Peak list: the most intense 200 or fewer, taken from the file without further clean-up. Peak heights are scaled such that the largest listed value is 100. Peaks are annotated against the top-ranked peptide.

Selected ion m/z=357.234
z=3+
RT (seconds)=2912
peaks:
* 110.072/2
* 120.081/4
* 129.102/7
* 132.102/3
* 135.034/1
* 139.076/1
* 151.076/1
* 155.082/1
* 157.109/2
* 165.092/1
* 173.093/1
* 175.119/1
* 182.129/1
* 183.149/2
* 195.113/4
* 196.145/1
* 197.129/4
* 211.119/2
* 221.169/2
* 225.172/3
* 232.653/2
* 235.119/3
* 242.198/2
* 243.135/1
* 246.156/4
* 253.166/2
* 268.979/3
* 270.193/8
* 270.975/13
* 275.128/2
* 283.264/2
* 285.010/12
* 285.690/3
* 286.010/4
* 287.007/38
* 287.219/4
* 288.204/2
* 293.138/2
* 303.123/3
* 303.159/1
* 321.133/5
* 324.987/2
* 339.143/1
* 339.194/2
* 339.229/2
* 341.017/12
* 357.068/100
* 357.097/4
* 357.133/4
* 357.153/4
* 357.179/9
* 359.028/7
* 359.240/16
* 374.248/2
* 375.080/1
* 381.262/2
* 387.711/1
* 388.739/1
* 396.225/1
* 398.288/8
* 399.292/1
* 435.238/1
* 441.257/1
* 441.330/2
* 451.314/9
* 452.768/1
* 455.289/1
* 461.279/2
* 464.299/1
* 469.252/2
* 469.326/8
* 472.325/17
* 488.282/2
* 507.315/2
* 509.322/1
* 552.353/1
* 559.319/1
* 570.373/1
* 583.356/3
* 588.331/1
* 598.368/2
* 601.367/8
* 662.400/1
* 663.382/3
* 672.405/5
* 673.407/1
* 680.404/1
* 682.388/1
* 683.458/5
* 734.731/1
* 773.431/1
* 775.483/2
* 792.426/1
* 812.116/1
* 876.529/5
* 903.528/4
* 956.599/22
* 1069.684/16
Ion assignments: 132.102 -> y1 | 288.204 -> y2 | 359.240 -> y3 | 472.325 -> y4 | 601.367 -> y5 | 672.405 -> y6 | 270.193 -> b2 | 398.288 -> b3 | 469.326 -> b4 | 598.368 -> b5 | 583.356 -> y5-H2O | 253.166 -> b2-NH3 | 381.262 -> b3-NH3 | 451.314 -> b4-H2O | 242.198 -> a2 | 441.330 -> a4 | 570.373 -> a5 | 1069.684 -> prec | 399.292 -> b3 13C | 673.407 -> y6 13C
Interpretation: RLKAELARL (confidence 0.99)
Modified residues: none
Theoretical neutral mass: 1068.6768 Da
Backbone bonds with an ion: 7 of 8
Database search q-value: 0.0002
Order taken from the database: R1-L2

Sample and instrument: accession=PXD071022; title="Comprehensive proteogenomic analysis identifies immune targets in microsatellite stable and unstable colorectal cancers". Sampled organism(s): Homo sapiens. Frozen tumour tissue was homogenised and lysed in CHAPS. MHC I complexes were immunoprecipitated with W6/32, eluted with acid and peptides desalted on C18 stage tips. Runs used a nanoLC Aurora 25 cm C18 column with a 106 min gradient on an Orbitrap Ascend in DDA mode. Conditions of this sample: material: primary tumor tissue (colon); clinical group: colorectal adenocarcinoma; extract: HLA class I peptides (W6/32 immunoprecipitation). These are peptides measured without any protease digest. MS used: Orbitrap Ascend.